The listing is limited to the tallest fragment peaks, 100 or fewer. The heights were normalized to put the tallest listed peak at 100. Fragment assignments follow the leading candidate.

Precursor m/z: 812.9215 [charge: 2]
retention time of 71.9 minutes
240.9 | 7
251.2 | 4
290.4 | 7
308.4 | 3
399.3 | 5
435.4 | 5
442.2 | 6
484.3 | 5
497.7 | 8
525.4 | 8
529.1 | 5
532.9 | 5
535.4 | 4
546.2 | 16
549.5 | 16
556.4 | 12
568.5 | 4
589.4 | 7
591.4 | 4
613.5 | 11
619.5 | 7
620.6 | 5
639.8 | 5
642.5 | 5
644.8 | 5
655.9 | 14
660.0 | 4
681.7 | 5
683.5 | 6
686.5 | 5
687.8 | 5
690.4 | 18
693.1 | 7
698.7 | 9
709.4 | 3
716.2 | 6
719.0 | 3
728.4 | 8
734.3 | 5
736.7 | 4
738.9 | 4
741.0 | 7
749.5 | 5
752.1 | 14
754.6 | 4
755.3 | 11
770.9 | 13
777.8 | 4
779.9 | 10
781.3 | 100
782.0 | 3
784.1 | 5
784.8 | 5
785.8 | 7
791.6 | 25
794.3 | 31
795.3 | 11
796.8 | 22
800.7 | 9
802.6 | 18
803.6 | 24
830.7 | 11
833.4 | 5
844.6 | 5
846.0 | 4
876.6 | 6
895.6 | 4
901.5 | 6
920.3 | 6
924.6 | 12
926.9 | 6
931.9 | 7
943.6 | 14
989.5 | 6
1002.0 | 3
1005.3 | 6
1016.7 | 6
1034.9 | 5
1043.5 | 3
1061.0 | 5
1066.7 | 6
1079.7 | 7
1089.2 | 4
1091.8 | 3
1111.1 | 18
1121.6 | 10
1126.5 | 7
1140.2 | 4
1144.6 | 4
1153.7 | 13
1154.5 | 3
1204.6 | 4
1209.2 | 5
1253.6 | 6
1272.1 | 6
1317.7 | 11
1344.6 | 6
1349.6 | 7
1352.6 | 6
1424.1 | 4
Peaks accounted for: y3 435.4; b5 568.5; y5 683.5; y6 796.8; b8-H2O 924.6; y7 943.6; y9 1204.6; y10 1317.7
Best hit: HAVLM(+15.99)NFLFTM(+15.99)LR [90%]
Modified residues: oxidation on M5 and oxidation on M11
Calculated monoisotopic mass: 1623.8265 Da
Mass error: +1.2 ppm
Taxon: Homo sapiens
Precursor neutral mass: 1623.828 Da

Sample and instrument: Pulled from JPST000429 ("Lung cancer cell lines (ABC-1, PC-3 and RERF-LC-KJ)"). The sample material stems from Homo sapiens. Digest: trypsin. The instrument was LTQ Orbitrap, and the fragmentation method was CID. Fragments were measured at unit resolution, so match them within 0.5 m/z.